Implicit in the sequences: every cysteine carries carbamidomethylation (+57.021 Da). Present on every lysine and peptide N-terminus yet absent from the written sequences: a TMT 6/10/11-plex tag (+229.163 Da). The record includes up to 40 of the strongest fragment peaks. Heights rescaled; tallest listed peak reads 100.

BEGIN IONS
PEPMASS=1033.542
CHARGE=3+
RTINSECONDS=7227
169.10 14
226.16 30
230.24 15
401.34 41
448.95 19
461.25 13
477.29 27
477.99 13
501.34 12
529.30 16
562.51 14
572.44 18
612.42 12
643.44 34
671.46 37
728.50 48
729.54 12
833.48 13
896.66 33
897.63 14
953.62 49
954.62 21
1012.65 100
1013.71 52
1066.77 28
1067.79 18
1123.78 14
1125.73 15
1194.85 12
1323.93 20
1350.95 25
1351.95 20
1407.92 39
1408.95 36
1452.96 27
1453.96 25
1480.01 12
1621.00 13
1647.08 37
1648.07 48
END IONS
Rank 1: GSSPLGPAGLGAEEPAAGPQLPSWLQPER 0.99
Modifications: only the fixed ones
Formula: C135[13C]4H217N36[15N]O43
Calculated monoisotopic mass: 3097.6036 Da
Bonds covered: 17 of 28
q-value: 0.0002
Observed mass: 3097.604 Da
What each peak is:
- 401.34: y3
- 529.30: y4
- 1012.65: y8
- 1125.73: y9
- 1350.95: y11
- 1407.92: y12
- 1647.08: y15
- 461.25: b3
- 671.46: b5
- 728.50: b6
- 896.66: b8
- 448.95: b8(2+)
- 953.62: b9
- 1066.77: b10
- 1123.78: b11
- 562.51: b11(2+)
- 1194.85: b12
- 1323.93: b13
- 1452.96: b14
- 1621.00: b16
- 729.54: b6 13C
- 897.63: b8 13C
- 954.62: b9 13C
- 1013.71: y8 13C
- 1067.79: b10 13C
- 1351.95: y11 13C
- 1408.95: y12 13C
- 1453.96: b14 13C

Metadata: Biological source: Homo sapiens. Digestion protease: trypsin. Which instrument and fragmentation? Orbitrap Fusion and HCD. Fragment masses are of low resolution, good to about 0.5 m/z.